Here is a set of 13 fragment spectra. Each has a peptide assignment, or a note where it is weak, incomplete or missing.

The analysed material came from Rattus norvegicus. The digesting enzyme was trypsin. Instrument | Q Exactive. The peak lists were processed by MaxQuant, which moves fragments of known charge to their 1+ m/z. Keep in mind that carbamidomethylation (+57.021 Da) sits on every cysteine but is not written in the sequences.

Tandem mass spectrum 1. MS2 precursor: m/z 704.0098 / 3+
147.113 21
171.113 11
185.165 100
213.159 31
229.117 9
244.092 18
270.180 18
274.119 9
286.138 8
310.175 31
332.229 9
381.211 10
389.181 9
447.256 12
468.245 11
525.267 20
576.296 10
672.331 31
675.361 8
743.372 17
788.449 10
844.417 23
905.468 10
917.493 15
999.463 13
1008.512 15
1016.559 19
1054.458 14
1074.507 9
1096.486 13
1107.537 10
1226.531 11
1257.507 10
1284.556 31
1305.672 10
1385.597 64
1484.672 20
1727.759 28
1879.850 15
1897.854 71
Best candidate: IVGLDQVTGMTETAFGSAYK, carrying a sodium ion in place of a proton (+21.982 Da) at an undetermined site
Confidence: 0.90
Marked peaks: [(147.113, "y1"), (310.175, "y2"), (381.211, "y3"), (468.245, "y4"), (525.267, "y5"), (672.331, "y6"), (743.372, "y7"), (844.417, "y8"), (1096.486, "y10"), (1284.556, "y12"), (1385.597, "y13"), (1484.672, "y14"), (1727.759, "y16"), (1897.854, "y18"), (213.159, "b2"), (270.180, "b3"), (1879.850, "y18-H2O"), (185.165, "a2"), (171.113, "internal-GL"), (229.117, "internal-LD"), (244.092, "internal-DQ"), (286.138, "internal-GLD"), (389.181, "internal-VTGM")]

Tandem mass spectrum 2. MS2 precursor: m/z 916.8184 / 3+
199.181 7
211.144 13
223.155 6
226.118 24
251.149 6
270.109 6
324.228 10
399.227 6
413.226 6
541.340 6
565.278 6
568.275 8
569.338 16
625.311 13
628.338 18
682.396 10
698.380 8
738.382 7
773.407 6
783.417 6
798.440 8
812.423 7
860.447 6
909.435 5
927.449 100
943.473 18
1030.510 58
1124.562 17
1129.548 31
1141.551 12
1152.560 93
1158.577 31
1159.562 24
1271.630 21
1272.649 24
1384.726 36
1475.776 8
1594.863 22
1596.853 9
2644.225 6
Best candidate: RLEGIENDPQPILLQSCTGLVTHR picked at isotope +2
Confidence: 0.99
Marked peaks: [(413.226, "y3"), (682.396, "y6"), (943.473, "y8"), (1030.510, "y9"), (1384.726, "y12"), (1594.863, "y14"), (569.338, "b5"), (698.380, "b6"), (812.423, "b7"), (927.449, "b8"), (1152.560, "b10"), (625.311, "b11 2+"), (1475.776, "b13"), (909.435, "b8-H2O"), (568.275, "b10-NH3 2+"), (541.340, "a5"), (1124.562, "a10"), (211.144, "internal-PI"), (226.118, "internal-PQ"), (324.228, "internal-PIL")]

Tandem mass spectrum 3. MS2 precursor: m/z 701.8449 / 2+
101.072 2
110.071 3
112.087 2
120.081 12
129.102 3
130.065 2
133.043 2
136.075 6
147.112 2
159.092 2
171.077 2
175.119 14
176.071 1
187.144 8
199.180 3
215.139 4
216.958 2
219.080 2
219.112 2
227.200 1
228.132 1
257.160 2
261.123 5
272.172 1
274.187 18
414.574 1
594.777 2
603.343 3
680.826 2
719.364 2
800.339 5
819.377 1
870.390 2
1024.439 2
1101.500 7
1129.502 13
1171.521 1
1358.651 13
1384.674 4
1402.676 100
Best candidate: TLFATEDSLEVR with a sodium ion in place of a proton (+21.982 Da); the site is not settled
Confidence: 0.40
Runners-up: anything else - 0.60
Marked peaks: [(175.119, "y1"), (274.187, "y2"), (603.343, "y5"), (594.777, "y10 2+"), (215.139, "b2"), (800.339, "b7"), (1129.502, "b10"), (257.160, "y2-NH3"), (1171.521, "y10-NH3"), (187.144, "a2"), (1101.500, "a10"), (1402.676, "prec"), (112.087, "imm(R-NH3)"), (120.081, "imm(F)")]

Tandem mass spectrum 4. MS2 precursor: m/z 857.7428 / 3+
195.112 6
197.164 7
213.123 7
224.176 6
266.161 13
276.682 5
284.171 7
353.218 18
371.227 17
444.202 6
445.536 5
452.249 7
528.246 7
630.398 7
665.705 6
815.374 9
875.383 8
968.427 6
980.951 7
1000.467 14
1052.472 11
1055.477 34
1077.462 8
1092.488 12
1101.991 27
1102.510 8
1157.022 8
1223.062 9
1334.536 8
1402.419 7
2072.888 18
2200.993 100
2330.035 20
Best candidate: KLEPSGPISTINPCPPCKECHK, carrying a sodium ion in place of a proton (+21.982 Da) at an undetermined site
Confidence: 0.40
Runners-up: anything else - 0.60
Marked peaks: [(284.171, "y2"), (444.202, "y3"), (1077.462, "y8"), (1334.536, "y10"), (875.383, "y14 2+"), (1052.472, "y18 2+"), (2200.993, "y19"), (2330.035, "y20"), (371.227, "b3"), (266.161, "y2-H2O"), (1092.488, "y19-NH3 2+"), (224.176, "b2-H2O"), (353.218, "b3-H2O"), (195.112, "internal-PP"), (452.249, "internal-PSGPI")]

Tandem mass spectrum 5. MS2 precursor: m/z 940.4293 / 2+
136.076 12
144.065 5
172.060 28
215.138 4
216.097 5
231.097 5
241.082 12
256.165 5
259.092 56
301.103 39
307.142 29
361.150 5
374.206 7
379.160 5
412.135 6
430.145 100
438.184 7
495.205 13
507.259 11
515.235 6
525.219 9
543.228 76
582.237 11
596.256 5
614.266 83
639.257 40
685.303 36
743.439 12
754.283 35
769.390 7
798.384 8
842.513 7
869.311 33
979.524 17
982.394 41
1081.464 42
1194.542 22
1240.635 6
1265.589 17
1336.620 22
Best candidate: VDDELGALVVDN[Deamidated]GSGMCK
Confidence: 0.70
Runners-up: anything else - 0.30
Marked peaks: [(307.142, "y2"), (438.184, "y3"), (495.205, "y4"), (582.237, "y5"), (639.257, "y6"), (754.283, "y7"), (869.311, "y8"), (525.219, "y10-H2O 2+")]

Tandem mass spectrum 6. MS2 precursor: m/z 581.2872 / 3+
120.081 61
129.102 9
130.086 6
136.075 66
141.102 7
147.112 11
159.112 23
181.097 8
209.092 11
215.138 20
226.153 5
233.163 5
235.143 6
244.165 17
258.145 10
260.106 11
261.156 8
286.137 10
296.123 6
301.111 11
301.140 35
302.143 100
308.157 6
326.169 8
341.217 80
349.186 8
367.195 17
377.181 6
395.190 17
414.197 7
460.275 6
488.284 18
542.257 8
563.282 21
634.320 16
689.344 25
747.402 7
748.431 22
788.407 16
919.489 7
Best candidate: MQVEGVFYVNDALEK
Confidence: 0.90
Marked peaks: [(147.112, "y1"), (460.275, "y4"), (689.344, "y6"), (788.407, "y7"), (260.106, "b2"), (129.102, "y1-H2O"), (130.086, "y1-NH3"), (258.145, "y2-H2O"), (286.137, "internal-VEG"), (301.111, "internal-NDA"), (377.181, "internal-YVN"), (414.197, "internal-QVEG"), (120.081, "imm(F)"), (136.075, "imm(Y)")]

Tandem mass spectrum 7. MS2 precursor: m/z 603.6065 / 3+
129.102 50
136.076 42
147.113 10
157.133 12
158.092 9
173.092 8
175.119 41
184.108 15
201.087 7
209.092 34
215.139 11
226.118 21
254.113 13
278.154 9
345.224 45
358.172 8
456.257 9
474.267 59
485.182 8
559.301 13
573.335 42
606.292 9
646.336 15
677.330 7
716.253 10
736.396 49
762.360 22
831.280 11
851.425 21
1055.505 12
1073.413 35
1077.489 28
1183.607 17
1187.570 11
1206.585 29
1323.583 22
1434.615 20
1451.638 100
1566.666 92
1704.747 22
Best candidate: NKDQGTYEDYVEGLR with a sodium ion in place of a proton (+21.982 Da) (unlocalised)
Confidence: 0.90
Marked peaks: [(175.119, "y1"), (345.224, "y3"), (474.267, "y4"), (573.335, "y5"), (736.396, "y6"), (851.425, "y7"), (1323.583, "y11"), (1451.638, "y12"), (1566.666, "y13"), (358.172, "b3"), (1073.413, "b9"), (158.092, "y1-NH3"), (456.257, "y4-H2O"), (1434.615, "y12-NH3"), (226.118, "b2-NH3"), (136.076, "imm(Y)")]

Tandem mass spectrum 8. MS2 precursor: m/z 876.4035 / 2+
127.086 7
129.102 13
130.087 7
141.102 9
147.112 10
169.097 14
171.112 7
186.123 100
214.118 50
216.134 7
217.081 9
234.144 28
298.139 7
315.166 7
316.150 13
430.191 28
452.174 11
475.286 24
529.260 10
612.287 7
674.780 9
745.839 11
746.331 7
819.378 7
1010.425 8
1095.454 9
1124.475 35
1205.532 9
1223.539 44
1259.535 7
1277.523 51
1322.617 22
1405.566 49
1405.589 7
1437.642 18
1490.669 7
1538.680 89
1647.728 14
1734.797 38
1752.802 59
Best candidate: NVTDVVNTCHDAGISK plus a sodium ion in place of a proton (+21.982 Da), site not determined
Confidence: 0.90
Marked peaks: [(147.112, "y1"), (234.144, "y2"), (475.286, "y5"), (612.287, "y6"), (1010.425, "y9"), (1124.475, "y10"), (1223.539, "y11"), (1322.617, "y12"), (1437.642, "y13"), (1538.680, "y14"), (819.378, "y15 2+"), (214.118, "b2"), (315.166, "b3"), (430.191, "b4"), (529.260, "b5"), (1277.523, "b11"), (674.780, "b12 2+"), (1405.589, "b13"), (129.102, "y1-H2O"), (130.087, "y1-NH3"), (216.134, "y2-H2O"), (1205.532, "y11-H2O"), (298.139, "b3-NH3"), (186.123, "a2"), (171.112, "internal-GI"), (217.081, "internal-TD"), (316.150, "internal-VTD")]

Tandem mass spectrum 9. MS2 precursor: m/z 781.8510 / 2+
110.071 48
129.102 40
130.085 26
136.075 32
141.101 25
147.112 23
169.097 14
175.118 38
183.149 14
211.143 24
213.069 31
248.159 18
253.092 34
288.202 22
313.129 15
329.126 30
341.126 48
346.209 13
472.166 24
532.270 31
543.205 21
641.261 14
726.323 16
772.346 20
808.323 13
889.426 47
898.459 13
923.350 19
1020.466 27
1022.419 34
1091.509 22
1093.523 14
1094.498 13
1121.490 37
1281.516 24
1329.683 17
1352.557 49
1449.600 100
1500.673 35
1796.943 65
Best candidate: LPACVVDCGTGYTK + a sodium ion in place of a proton (+21.982 Da) (site open)
Confidence: 0.90
Marked peaks: [(147.112, "y1"), (248.159, "y2"), (923.350, "y8"), (1022.419, "y9"), (1121.490, "y10"), (1281.516, "y11"), (641.261, "y11 2+"), (1352.557, "y12"), (1449.600, "y13"), (211.143, "b2"), (129.102, "y1-H2O"), (130.085, "y1-NH3"), (183.149, "a2"), (329.126, "internal-PAC"), (136.075, "imm(Y)")]

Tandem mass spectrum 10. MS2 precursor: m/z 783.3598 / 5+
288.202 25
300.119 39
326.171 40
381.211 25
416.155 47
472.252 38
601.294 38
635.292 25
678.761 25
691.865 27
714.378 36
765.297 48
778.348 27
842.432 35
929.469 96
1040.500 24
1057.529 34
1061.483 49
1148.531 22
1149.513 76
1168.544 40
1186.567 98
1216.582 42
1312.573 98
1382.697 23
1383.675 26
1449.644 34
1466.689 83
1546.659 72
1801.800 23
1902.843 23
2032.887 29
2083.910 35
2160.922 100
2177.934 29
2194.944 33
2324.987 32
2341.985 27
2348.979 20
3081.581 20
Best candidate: STEETGDARPETAVDHEHMTATYPVEQSQLETHSK picked at isotope +1
Confidence: 0.90
Marked peaks: [(472.252, "y4"), (601.294, "y5"), (714.378, "y6"), (842.432, "y7"), (929.469, "y8"), (1057.529, "y9"), (1186.567, "y10"), (1382.697, "y12"), (2194.944, "b20"), (1040.500, "y9-NH3"), (300.119, "b3-H2O"), (326.171, "internal-PVE")]

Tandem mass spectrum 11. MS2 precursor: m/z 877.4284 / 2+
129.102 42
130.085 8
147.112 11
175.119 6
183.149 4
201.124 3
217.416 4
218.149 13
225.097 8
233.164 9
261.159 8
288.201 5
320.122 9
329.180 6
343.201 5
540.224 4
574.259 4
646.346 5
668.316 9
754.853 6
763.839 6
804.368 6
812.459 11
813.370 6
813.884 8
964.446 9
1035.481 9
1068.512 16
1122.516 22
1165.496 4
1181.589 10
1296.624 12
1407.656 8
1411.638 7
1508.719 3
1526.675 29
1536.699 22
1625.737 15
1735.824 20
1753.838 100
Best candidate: KVDDDLGTIEGLEEAK + a sodium ion in place of a proton (+21.982 Da) (site open)
Confidence: 0.90
Marked peaks: [(147.112, "y1"), (218.149, "y2"), (646.346, "y6"), (1068.512, "y10"), (1181.589, "y11"), (1296.624, "y12"), (1411.638, "y13"), (1526.675, "y14"), (763.839, "y14 2+"), (1625.737, "y15"), (813.370, "y15 2+"), (343.201, "b3"), (1407.656, "b13"), (1536.699, "b14"), (804.368, "b15 2+"), (129.102, "y1-H2O"), (130.085, "y1-NH3"), (201.124, "y2-NH3"), (329.180, "y3-H2O"), (668.316, "b6-H2O"), (574.259, "b11-H2O 2+"), (1753.838, "prec")]

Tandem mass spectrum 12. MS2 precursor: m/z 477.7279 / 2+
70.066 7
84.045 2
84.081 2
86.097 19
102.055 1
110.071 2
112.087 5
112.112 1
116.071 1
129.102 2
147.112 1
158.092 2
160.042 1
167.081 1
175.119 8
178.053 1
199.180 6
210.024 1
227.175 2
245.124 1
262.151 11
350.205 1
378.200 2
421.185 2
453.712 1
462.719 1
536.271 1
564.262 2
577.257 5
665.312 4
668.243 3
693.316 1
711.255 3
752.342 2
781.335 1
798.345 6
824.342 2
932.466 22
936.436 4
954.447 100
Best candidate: LLEGEESR + a sodium ion in place of a proton (+21.982 Da) (site open)
Confidence: 0.90
Marked peaks: [(175.119, "y1"), (262.151, "y2"), (577.257, "y5"), (421.185, "y7 2+"), (227.175, "b2"), (378.200, "b3"), (564.262, "b5"), (158.092, "y1-NH3"), (245.124, "y2-NH3"), (711.255, "y6-NH3"), (824.342, "y7-NH3"), (199.180, "a2"), (350.205, "a3"), (536.271, "a5"), (954.447, "prec"), (84.045, "imm(E-H2O)"), (86.097, "imm(L/I)"), (102.055, "imm(E)"), (112.087, "imm(R-NH3)")]

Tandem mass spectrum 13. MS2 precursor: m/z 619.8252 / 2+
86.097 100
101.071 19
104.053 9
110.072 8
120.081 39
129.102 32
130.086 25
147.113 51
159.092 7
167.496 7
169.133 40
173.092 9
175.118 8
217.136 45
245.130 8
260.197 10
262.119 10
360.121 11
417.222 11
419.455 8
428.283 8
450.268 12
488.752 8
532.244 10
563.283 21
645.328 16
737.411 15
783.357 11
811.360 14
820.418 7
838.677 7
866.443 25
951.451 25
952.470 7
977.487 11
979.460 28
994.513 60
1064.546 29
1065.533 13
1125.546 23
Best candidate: IMQETSVPALK and a sodium ion in place of a proton (+21.982 Da), position not fixed by the fragments
Confidence: 0.90
Marked peaks: [(147.113, "y1"), (260.197, "y2"), (428.283, "y4"), (866.443, "y8"), (994.513, "y9"), (1125.546, "y10"), (563.283, "y10 2+"), (245.130, "b2"), (811.360, "b7"), (979.460, "b9"), (129.102, "y1-H2O"), (130.086, "y1-NH3"), (977.487, "y9-NH3"), (488.752, "y9-H2O 2+"), (217.136, "a2"), (951.451, "a9"), (86.097, "imm(L/I)"), (101.071, "imm(Q)"), (104.053, "imm(M)")]